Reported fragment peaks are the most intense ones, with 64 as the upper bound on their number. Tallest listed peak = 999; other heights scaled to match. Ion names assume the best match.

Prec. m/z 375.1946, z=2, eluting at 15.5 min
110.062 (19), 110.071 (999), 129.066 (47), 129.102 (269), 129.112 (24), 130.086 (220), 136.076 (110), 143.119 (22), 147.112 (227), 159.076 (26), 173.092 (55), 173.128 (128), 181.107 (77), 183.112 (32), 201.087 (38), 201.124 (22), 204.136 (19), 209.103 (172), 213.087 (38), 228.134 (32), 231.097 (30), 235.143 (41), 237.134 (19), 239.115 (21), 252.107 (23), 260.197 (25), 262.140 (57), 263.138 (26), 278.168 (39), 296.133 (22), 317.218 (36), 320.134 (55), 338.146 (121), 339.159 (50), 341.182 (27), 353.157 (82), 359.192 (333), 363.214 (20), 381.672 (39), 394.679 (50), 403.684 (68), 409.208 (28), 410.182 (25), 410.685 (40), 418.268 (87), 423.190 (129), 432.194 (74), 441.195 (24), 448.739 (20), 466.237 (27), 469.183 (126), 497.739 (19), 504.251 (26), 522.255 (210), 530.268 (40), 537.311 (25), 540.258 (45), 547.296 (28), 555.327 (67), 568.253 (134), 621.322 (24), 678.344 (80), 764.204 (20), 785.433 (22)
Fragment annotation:
mz,ion
359.192,y3+
129.102,y1-H2O+
147.112,y1+
130.086,y1-NH3+
522.255,y4+
136.076,Imm-Y
678.344,y6+
262.140,y2+
129.066,b2+
228.134,b3+
341.182,y3-H2O+
621.322,y5+
Sequence: AGVYPDK
Match probability: 99%
Elemental formula: C34H52N8O11
Theoretical neutral mass: 748.3756 Da
Error: -1.2 ppm
Matched intensity: 32%
Bond coverage: 6 of 6
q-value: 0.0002
Observed mass: 748.375 Da
Order taken from the database: none
Another precursor seems to contribute: HAEMVHTGLK, 3+, precursor 374.86. Ions: b2+ 209.103, y2+ 260.197, y3+ 317.218, b3+ 338.146, y4+ 418.268, b4+ 469.183, y5+ 555.327, b5+ 568.253, y7+ 785.433

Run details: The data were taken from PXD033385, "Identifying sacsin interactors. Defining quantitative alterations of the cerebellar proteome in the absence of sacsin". Species in the dataset: Homo sapiens and Mus musculus. Sample conditions: strain: C57BL/6; material: cerebellum; genotype: wild type; extract: whole tissue lysate (8 M urea); method: Orbitrap Exploris 480. Cleavage enzyme: trypsin. Note that fragmentation was by HCD.